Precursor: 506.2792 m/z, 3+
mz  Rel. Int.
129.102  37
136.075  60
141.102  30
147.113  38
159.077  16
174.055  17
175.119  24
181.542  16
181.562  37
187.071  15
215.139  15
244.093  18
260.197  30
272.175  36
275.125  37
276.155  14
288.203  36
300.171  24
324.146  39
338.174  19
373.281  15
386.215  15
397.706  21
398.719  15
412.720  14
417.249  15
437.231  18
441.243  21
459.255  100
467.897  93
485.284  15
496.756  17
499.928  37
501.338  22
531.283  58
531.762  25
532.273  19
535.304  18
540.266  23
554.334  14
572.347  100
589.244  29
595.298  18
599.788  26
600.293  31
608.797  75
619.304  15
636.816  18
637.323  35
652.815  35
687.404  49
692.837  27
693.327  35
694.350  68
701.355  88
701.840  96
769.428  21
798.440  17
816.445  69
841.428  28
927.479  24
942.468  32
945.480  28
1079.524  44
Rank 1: KSTAALEEDAQILK
Reliability: firm, 99%
Error: +0.9 ppm | Backbone bonds with an ion: 8 of 13 | Order taken from the database: K1-A5, D9-A10
Assignments:
| m/z | ion |
|---|---|
| 129.102 | y1-H2O |
| 147.113 | y1 |
| 260.197 | y2 |
| 373.281 | y3 |
| 441.243 | b5-H2O |
| 459.255 | b5 |
| 501.338 | y4 |
| 554.334 | b6-H2O |
| 687.404 | y6 |
| 798.440 | y7-H2O |
| 816.445 | y7 |
| 927.479 | y8-H2O |
| 945.480 | y8 |

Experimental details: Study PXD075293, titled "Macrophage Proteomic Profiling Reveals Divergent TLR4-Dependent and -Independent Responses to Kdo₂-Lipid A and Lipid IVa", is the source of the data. The sample material stems from Mus musculus. Experimental condition: strain: immortalized bone-marrow-derived macrophages (iBMDM); material: cells; genotype: wild type; treatment: Pam3CSK4 priming then transfected Kdo2-lipid A (double stimulation); time: 6 h priming then 24 h transfection. The digestion used trypsin. Instrument and fragmentation method: LTQ Orbitrap Elite, HCD.